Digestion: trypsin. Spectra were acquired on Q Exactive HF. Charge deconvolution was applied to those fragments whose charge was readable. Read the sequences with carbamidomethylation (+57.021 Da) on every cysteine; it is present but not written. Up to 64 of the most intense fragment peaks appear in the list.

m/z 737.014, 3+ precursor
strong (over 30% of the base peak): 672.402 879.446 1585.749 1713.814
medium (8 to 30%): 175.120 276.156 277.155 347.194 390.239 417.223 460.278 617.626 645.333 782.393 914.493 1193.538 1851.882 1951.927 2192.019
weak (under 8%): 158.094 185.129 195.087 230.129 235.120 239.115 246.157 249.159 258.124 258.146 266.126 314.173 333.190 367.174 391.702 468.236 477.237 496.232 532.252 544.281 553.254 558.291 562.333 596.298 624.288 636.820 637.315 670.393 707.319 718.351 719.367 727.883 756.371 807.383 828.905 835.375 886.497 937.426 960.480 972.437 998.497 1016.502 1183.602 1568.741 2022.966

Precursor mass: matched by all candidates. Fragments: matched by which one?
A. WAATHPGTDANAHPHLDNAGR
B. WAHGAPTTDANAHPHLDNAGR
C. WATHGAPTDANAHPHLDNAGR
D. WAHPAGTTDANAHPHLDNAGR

C: WATHGAPTDANAHPHLDNAGR. b and y ions that find a matching peak: 15 for A, 15 for B, 21 for C and 15 for D.

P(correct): 99%
Labelled peaks:
- y(1)-NH3, 158.094
- y(1), 175.120
- int(HG), 195.087
- a(2), 230.129
- int(HP), 235.120
- int(TH), 239.115
- b(2), 258.124
- int(HGA), 266.126
- int(ATHG), 367.174
- y(7)^2+, 391.702
- y(4), 417.223
- a(4), 468.236
- b(4), 496.232
- y(5), 532.252
- y(10)^2+, 544.281
- b(5), 553.254
- a(6), 596.298
- y(18)^3+, 617.626
- b(6), 624.288
- y(12)^2+, 636.820
- y(6), 645.333
- y(7), 782.393
- y(16)^2+, 828.905
- y(8), 879.446
- b(9), 937.426
- y(9)-H2O, 998.497
- y(9), 1016.502
- b(12), 1193.538
- y(15)-NH3, 1568.741
- y(15), 1585.749
- y(17), 1713.814
- y(19), 1951.927
- y(20), 2022.966